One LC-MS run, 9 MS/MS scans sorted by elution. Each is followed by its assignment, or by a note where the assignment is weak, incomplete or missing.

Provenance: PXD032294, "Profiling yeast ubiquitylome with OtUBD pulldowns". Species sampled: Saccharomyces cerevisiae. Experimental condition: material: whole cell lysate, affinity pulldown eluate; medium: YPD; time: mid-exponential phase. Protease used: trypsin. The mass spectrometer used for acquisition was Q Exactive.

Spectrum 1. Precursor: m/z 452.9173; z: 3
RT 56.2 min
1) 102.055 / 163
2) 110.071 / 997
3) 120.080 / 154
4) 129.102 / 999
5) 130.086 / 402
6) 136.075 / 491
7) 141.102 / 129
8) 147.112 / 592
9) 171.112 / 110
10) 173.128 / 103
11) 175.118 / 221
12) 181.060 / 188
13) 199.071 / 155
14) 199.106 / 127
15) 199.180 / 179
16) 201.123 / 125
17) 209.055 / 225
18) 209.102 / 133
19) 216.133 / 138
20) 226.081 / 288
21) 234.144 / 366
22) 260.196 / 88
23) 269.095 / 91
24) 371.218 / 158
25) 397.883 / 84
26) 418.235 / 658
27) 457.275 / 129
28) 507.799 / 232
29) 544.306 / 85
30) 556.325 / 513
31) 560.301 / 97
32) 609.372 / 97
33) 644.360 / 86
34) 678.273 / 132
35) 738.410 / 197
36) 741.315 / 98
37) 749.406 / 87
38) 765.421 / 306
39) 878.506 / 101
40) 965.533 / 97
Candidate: HPAHLQLAN(deam)NLK - 30%; alternatively HPAHLQLANN(deam)LK - 20%; alternatively something unlisted - 50%
These differ only in where the modification sits.
Fragment ions, assuming the first: 110.071 [H immonium]; 129.102 [y1-H2O]; 130.086 [y1-NH3]; 147.112 [y1]; 260.196 [y2]; 560.301 [y5]

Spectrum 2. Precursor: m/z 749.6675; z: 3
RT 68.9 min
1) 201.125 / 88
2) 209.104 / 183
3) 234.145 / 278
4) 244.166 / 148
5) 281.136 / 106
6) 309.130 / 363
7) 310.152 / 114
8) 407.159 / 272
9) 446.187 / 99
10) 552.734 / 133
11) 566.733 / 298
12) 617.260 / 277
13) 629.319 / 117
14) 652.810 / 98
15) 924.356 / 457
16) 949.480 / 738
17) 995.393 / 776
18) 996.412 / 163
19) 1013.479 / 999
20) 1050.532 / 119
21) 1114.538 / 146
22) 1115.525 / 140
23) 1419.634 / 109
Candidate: GGGHHSFEDAHTPM(ox)LQMYSK as its M+1 isotope - 45%; alternatively GGGHHSFEDAHTPMLQM(ox)YSK as its M+1 isotope - 40%
These differ only in where the modification sits.
Fragment ions, assuming the first: 209.104 [int(AH)]; 234.145 [y2]; 281.136 [a4]; 309.130 [b4]; 310.152 [int(AHT)]; 446.187 [b5]; 566.733 [b11++]; 617.260 [b12++]; 652.810 [y11-H2O++]; 924.356 [b9]; 949.480 [y8-CH4SO]; 995.393 [b10]; 1013.479 [y8]; 1050.532 [y9-CH4SO]; 1114.538 [y9]; 1419.634 [y12-H2O]

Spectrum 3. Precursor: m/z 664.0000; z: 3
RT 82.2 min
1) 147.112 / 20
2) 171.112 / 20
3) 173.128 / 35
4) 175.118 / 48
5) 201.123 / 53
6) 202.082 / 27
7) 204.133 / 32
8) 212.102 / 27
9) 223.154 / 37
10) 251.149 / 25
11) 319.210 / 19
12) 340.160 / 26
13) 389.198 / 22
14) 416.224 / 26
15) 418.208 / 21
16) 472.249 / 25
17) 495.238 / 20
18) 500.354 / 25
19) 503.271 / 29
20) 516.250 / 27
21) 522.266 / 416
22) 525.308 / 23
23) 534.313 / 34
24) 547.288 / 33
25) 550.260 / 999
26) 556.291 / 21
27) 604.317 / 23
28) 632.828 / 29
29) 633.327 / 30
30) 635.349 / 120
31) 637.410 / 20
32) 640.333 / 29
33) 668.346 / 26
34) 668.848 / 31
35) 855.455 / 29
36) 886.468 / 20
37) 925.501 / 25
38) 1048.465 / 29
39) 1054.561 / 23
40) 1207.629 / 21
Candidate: GANPNQAAGPGGATALHWAAR as its M+2 isotope - 85%; alternatively something unlisted - 15%
Fragment ions: 175.118 [y1]; 340.160 [b4]; 503.271 [y4]; 604.317 [y12++]; 632.828 [y13++]; 633.327 [y13++ M+1]; 640.333 [y5]; 668.346 [y14++]; 668.848 [y14++ M+1]; 925.501 [y8]; 1207.629 [y12]

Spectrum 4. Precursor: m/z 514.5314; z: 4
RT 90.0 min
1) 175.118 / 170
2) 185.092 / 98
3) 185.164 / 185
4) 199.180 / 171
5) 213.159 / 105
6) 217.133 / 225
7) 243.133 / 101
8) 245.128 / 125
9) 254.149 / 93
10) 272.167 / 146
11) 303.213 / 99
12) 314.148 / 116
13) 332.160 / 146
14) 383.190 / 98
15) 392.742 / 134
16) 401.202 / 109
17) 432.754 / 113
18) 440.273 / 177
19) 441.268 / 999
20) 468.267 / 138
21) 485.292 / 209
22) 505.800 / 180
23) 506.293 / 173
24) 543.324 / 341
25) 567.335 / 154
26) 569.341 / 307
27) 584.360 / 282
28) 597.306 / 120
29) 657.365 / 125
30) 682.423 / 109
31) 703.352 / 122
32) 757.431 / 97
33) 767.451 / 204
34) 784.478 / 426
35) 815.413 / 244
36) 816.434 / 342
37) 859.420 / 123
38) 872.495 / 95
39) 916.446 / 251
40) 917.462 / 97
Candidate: KNINVLLIDSEPYDHRK as its M+1 isotope - 65%; alternatively something unlisted - 35%
Fragment ions: 303.213 [y2]; 440.273 [y3]; 569.341 [b5]; 682.423 [b6]; 815.413 [y6]

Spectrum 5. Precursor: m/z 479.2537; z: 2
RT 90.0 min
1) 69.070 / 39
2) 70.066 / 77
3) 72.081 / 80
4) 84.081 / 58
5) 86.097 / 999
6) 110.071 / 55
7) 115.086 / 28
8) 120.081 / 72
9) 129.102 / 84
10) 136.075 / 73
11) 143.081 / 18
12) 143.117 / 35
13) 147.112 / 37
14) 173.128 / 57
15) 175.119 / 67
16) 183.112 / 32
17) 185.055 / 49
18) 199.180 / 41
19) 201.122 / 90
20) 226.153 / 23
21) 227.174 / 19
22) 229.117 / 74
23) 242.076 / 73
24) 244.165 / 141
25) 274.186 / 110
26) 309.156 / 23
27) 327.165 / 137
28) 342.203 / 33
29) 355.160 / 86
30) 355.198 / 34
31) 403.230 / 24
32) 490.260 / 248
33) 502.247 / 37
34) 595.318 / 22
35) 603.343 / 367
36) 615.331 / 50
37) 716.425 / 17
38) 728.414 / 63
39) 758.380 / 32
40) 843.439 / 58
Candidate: SN(-nh3)GIISEVR - 75%; alternatively something unlisted - 25%
Fragment ions: 72.081 [V immonium]; 86.097 [L/I immonium]; 173.128 [int(IS-CO)]; 175.119 [y1]; 183.112 [int(IS-H2O)]; 185.055 [b2]; 199.180 [int(II-CO)]; 201.122 [int(IS)]; 227.174 [int(II)]; 229.117 [int(EV)]; 242.076 [b3]; 274.186 [y2]; 327.165 [a4]; 355.160 [b4]; 403.230 [y3]; 490.260 [y4]; 603.343 [y5]; 716.425 [y6]

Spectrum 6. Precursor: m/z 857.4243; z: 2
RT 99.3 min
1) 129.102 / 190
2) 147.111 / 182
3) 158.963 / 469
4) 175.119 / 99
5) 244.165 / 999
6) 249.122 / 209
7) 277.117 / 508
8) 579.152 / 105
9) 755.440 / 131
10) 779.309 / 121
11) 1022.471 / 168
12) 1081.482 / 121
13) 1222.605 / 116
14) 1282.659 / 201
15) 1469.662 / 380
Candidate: EFLTTVSDEGFKDPK as its M+1 isotope - 90%
Fragment ions: 129.102 [y1-H2O]; 147.111 [y1]; 244.165 [y2]; 249.122 [a2]; 277.117 [b2]; 1022.471 [b9]; 1222.605 [y11]; 1469.662 [b13]

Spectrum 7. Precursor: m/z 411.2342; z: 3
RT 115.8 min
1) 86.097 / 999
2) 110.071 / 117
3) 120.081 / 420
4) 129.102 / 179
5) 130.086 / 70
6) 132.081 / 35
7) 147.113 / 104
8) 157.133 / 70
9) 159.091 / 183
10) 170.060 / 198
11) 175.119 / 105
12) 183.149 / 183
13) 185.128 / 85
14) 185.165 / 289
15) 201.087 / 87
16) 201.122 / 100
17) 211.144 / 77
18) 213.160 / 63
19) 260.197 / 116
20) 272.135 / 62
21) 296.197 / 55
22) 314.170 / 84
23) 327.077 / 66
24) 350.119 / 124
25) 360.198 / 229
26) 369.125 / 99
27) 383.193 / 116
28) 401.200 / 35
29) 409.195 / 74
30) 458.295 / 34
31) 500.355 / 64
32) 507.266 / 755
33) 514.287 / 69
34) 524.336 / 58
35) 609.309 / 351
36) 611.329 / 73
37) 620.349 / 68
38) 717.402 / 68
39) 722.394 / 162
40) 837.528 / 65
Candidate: LAELSPIFANR as its M+1 isotope - 99%
Fragment ions: 86.097 [L/I immonium]; 120.081 [F immonium]; 157.133 [a2]; 175.119 [y1]; 183.149 [int(PI-CO)]; 185.128 [b2]; 201.087 [int(AE)]; 201.122 [int(LS)]; 211.144 [int(PI)]; 272.135 [y2-NH3]; 314.170 [b3]; 360.198 [y3]; 401.200 [int(AELS)]; 507.266 [y4]; 514.287 [b5]; 620.349 [y5]; 717.402 [y6]

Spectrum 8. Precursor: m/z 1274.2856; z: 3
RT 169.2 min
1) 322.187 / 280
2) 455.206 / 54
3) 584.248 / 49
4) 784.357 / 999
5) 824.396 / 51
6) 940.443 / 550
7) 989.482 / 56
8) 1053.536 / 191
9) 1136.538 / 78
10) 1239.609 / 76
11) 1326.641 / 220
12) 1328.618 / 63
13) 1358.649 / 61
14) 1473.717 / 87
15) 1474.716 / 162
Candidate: DKVTESTVEFPELDESQGELLFSWIGVPYSDFR as its M+1 isotope - 90%
Fragment ions: 322.187 [y2]; 784.357 [y6]; 940.443 [y8]; 989.482 [b9]; 1053.536 [y9]; 1136.538 [b10]; 1239.609 [y10]; 1326.641 [y11]; 1473.717 [y12]; 1474.716 [y12 M+1]

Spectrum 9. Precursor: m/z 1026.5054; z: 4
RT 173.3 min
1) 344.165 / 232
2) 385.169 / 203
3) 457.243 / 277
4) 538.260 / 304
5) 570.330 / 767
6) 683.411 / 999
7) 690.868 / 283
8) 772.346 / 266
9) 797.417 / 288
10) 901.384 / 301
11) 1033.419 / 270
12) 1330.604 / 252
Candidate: IPM(ox)VLIPATLSNNVPGTEYSLGSDTALNALMEYC(mmts)DVVK as its M+2 isotope - 55%; alternatively something unlisted - 45%
Fragment ions: 344.165 [int(PM(ox)V)]; 385.169 [int(PGTE)]; 457.243 [b4]; 570.330 [b5]; 683.411 [b6]; 772.346 [y6]; 901.384 [y7]; 1330.604 [y11]